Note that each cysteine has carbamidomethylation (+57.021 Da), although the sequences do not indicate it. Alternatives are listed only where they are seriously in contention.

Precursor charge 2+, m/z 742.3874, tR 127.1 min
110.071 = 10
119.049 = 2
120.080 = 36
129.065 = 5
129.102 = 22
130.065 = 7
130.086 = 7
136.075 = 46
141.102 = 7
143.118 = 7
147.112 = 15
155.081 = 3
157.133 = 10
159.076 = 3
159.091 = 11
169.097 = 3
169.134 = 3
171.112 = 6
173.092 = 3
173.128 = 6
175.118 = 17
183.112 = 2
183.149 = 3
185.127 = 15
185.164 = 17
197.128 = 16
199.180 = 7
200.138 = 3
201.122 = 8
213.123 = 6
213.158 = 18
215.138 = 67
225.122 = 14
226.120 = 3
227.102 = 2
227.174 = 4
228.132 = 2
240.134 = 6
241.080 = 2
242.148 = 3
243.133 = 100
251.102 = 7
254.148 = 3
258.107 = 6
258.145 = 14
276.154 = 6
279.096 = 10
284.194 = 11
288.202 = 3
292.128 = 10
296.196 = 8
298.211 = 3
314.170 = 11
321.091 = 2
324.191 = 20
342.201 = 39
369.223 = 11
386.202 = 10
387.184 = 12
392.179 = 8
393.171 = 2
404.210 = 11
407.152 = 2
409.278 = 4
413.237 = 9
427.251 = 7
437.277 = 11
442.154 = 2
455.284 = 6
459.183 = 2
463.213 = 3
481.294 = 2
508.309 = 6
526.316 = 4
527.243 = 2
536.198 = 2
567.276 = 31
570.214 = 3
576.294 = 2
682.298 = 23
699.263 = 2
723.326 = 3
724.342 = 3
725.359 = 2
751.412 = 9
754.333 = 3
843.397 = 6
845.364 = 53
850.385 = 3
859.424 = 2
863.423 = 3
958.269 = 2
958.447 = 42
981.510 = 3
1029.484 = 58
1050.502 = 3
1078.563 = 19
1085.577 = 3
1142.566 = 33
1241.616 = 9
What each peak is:
- y(1)-H2O, 129.102
- y(1)-NH3, 130.086
- imm. Y, 136.075
- y(1), 147.112
- int(LA-CO), 157.133
- int(LA), 185.127
- int(LV-CO), 185.164
- int(LV), 213.158
- a(2), 215.138
- b(2)-H2O, 225.122
- b(2), 243.133
- int(YD-CO), 251.102
- int(QE), 258.107
- y(2)-H2O, 258.145
- y(2), 276.154
- int(YD), 279.096
- int(VLA), 284.194
- int(YQ), 292.128
- int(LAL), 298.211
- b(3)-H2O, 324.191
- b(3), 342.201
- y(3)-H2O, 386.202
- y(3)-NH3, 387.184
- int(LYD), 392.179
- y(3), 404.210
- int(DYQ), 407.152
- b(4)-H2O, 437.277
- b(4), 455.284
- int(ALYD), 463.213
- b(5)-H2O, 508.309
- b(5), 526.316
- int(DYQE), 536.198
- y(4), 567.276
- int(YDYQ), 570.214
- y(5), 682.298
- y(6), 845.364
- y(7), 958.447
- y(8), 1029.484
- y(9), 1142.566
Leading candidate: ELVLALYDYQEK
Posterior probability: 0.99
Modified residues: none | Monoisotopic mass: 1482.7606 Da | Precursor error: -0.2 ppm | Explained intensity: 70% | Bond coverage: 10 of 11 | From protein: Spectrin alpha chain, non-erythrocytic 1 (Sptan1, P16546) | Location: 970-981 | Neutral mass: 1482.760 Da

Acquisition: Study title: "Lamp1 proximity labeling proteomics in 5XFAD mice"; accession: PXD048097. Sample from Mus musculus. The sample: treatment: proximity labeling with Lamp1 bait. Proteins were proteolysed with trypsin. The spectra come from Q Exactive, and fragmentation was by HCD.